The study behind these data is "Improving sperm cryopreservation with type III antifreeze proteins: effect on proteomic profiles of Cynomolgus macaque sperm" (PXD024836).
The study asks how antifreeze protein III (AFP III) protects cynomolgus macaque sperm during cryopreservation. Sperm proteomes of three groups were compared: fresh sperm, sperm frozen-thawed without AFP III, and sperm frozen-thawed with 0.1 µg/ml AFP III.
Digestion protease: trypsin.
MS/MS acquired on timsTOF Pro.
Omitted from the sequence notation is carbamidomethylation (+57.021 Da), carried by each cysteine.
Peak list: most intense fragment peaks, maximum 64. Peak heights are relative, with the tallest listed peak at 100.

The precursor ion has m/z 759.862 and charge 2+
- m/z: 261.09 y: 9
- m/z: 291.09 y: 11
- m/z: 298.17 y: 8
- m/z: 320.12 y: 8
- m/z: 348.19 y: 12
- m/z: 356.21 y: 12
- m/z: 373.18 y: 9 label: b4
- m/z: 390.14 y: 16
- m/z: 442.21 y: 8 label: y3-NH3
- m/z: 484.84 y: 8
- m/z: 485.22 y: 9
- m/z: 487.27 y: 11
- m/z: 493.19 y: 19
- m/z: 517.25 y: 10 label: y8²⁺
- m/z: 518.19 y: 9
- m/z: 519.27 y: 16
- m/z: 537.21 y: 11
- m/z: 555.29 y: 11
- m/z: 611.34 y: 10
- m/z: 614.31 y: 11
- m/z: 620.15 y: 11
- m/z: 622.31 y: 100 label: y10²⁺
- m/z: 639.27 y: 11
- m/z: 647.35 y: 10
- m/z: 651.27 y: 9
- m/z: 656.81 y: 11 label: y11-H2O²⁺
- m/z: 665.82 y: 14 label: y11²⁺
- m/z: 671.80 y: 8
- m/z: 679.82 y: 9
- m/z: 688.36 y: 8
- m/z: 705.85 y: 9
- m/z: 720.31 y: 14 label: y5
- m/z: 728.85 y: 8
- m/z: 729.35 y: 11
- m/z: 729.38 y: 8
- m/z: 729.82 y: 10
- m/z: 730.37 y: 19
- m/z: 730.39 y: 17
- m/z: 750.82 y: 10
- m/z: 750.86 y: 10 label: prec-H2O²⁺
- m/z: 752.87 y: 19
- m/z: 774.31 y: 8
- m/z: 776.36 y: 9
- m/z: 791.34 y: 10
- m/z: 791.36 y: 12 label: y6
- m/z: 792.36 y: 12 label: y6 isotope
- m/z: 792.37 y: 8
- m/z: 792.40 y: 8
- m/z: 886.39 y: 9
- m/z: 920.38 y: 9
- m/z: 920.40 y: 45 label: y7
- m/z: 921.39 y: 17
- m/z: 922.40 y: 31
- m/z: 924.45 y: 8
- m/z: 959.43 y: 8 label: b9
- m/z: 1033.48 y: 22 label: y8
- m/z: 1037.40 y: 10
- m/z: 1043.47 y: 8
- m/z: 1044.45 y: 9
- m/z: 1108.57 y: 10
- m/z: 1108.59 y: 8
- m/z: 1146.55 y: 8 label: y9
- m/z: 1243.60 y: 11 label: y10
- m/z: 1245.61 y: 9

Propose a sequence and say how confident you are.
* STSPLLEACTFHR | very strong, 99%

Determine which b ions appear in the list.
b4 and b9.

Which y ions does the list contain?
y5, y6, y7, y8, y9, y10 and y11.

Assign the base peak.
m/z 622.31 represents y10²⁺, namely the last 10 residues (PLLEACTFHR), charge 2+.